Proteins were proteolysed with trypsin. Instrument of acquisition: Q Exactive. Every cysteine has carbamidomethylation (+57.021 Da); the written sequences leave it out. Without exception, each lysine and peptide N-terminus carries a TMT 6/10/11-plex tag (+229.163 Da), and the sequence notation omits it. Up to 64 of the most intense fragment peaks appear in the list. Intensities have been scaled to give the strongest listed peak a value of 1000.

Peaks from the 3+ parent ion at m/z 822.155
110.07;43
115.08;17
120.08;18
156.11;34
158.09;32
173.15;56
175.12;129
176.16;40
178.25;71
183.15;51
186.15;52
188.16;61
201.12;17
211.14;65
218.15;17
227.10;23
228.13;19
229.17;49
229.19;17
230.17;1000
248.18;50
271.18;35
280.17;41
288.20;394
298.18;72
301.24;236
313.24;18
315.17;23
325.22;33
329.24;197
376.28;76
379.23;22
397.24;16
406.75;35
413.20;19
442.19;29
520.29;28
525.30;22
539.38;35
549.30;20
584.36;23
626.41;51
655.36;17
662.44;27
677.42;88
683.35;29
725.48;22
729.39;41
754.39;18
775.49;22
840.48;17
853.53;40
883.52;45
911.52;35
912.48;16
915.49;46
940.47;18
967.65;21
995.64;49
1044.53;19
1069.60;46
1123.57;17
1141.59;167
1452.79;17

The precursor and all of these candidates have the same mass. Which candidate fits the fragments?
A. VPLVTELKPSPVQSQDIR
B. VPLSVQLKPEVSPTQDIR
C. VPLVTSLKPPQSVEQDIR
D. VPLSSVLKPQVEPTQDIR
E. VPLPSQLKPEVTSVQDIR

It is B, VPLSVQLKPEVSPTQDIR. Series b and y, matched ions: 4 for A, 13 for B, 5 for C, 6 for D and 4 for E.

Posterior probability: 0.99
Ions assigned:
- y1-NH3, 158.09
- y1, 175.12
- cleaved tag, 230.17
- y2-NH3, 271.18
- internal PLS-H2O, 280.17
- y2, 288.20
- internal PLS, 298.18
- a1, 301.24
- internal SVQ, 315.17
- b1, 329.24
- internal PLSV, 397.24
- internal PEVS, 413.20
- internal PTQD, 442.19
- internal PLSVQ, 525.30
- b3, 539.38
- internal KPE, 584.36
- b4, 626.41
- b8++, 662.44
- b5, 725.48
- y6, 729.39
- b10++, 775.49
- b6, 853.53
- y14-NH3++, 911.52
- y8, 915.49
- y9, 1044.53
- y10-H2O, 1123.57
- y10, 1141.59